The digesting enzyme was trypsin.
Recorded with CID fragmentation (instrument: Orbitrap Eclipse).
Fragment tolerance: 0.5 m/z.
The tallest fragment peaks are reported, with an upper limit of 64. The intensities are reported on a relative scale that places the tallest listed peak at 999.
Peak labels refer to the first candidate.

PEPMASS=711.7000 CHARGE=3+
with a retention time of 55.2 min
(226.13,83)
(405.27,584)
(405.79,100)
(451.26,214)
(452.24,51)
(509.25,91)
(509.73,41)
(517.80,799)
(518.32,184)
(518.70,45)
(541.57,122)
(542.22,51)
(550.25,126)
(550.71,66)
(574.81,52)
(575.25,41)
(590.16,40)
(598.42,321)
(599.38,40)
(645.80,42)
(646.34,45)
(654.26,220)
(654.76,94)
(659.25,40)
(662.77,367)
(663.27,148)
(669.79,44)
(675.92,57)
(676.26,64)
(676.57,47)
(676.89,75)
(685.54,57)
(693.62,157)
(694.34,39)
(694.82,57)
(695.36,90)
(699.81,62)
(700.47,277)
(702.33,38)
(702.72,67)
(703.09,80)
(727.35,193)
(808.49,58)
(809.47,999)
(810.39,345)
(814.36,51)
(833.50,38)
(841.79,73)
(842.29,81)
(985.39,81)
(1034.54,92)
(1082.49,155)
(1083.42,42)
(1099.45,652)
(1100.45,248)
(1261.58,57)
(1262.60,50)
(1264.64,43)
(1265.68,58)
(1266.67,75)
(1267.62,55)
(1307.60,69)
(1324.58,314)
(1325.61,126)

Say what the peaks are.
m/z 451.26: y1 +K[TMTpro]
m/z 226.13: y1^2
m/z 598.42: y2 +F
m/z 809.47: y4 +PN
m/z 405.27: y4^2
m/z 1034.54: y6 +PQ
m/z 517.80: y6^2
m/z 574.81: y7^2 +N
m/z 727.35: b4
m/z 814.36: b5 +S
m/z 985.39: b7 +GN
m/z 1099.45: b8 +N
m/z 550.25: b8^2
m/z 1324.58: b10 +PQ
m/z 662.77: b10^2
m/z 842.29: b13^2 +PNF
m/z 1082.49: b8-17
m/z 702.33: b11-18^2
m/z 654.26: b10-18^2 or b10-17^2
m/z 695.36: y3-17 or y10-17^2
m/z 452.24: y1 M+1
m/z 599.38: y2 M+1
m/z 810.39: y4 M+1
m/z 1083.42: b8-17 M+1
m/z 1100.45: b8 M+1
m/z 1325.61: b10 M+1

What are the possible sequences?
  [TMTpro]-SDGYSGNNPQPNFK[TMTpro]	0.99

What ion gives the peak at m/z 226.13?
At m/z 226.13 the ion is y1^2, which denotes the last residue (K), charge 2+.